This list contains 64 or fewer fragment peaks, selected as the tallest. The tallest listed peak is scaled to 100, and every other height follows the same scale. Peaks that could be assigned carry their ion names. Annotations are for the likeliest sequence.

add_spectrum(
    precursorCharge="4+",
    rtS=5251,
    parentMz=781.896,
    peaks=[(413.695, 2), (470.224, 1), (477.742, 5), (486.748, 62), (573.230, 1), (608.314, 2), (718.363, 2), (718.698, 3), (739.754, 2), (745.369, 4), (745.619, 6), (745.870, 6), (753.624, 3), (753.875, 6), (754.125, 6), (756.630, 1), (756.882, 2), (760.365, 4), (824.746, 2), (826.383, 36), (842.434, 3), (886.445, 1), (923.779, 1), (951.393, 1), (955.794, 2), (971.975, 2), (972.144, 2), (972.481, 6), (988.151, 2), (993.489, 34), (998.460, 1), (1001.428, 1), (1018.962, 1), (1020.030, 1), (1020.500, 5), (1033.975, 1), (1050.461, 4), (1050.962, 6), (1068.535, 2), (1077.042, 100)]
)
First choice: no confident match

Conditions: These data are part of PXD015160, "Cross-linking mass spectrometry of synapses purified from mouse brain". Sample source (organism): Mus musculus. Conditions of this sample: material: hippocampal synaptosomes; treatment: DSSO cross-linking. The enzyme used for digestion was trypsin. MS2 spectra: CID, acquired on LTQ Orbitrap.